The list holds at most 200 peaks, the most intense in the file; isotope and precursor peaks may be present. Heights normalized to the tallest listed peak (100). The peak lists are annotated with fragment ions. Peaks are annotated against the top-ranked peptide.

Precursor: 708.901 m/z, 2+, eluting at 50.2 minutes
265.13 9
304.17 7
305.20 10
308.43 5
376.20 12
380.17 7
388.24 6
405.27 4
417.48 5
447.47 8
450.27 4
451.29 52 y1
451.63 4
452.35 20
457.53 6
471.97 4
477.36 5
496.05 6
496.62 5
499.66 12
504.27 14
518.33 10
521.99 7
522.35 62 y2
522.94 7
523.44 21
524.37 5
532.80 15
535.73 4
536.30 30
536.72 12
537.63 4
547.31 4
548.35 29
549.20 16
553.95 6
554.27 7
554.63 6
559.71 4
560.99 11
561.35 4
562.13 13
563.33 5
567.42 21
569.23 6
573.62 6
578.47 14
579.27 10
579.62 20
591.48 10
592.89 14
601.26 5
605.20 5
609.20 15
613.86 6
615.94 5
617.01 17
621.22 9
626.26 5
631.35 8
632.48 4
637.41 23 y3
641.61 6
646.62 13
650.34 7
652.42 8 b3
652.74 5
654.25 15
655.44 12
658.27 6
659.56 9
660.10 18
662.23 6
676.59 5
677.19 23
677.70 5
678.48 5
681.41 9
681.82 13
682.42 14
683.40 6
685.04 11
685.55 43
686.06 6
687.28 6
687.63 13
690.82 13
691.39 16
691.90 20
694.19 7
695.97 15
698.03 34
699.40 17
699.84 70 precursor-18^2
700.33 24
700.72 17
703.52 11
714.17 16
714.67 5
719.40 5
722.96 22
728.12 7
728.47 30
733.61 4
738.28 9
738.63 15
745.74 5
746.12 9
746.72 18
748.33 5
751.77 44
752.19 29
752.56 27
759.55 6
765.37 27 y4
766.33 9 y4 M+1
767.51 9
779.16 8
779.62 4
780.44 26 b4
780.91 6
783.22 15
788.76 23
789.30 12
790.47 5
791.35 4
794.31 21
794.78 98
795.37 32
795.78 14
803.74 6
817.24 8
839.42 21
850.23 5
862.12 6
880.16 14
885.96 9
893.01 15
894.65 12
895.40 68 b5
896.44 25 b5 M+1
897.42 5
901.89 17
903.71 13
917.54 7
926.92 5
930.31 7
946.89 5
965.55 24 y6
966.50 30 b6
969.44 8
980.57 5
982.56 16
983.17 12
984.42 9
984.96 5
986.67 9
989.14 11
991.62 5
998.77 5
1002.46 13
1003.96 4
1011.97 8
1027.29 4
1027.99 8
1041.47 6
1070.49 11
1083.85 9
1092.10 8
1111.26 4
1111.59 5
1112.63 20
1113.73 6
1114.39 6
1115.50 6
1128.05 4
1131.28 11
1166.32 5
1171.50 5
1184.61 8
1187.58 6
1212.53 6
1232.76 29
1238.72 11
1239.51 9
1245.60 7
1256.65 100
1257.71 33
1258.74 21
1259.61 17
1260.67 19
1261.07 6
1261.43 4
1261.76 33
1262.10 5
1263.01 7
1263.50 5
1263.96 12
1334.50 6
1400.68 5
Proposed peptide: (+304.21)-FAEQDAK(+304.21) (confident)
Molecular formula: C51[13C]14H103N11[15N]4O19
Calculated mass: 1415.7906 Da
Share of listed intensity explained: 16%
Cleavages seen: 5 of 6
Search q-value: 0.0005
Protein: Peptidyl-prolyl cis-trans isomerase FKBP5 (FKBP5, Q13451)
Precursor neutral mass: 1415.787 Da
Order taken from the database: A2-E3

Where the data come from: The sample analysed here came from Homo sapiens. Conditions of this sample: material: cultured cells; mixed conditions: mesothelioma patient-derived cell lines 7T, 8T, 13T and healthy primary control cells. The protease here was trypsin. Data were collected with CID fragmentation on Orbitrap Fusion Lumos. Fragment masses are of low resolution, good to about 0.5 m/z.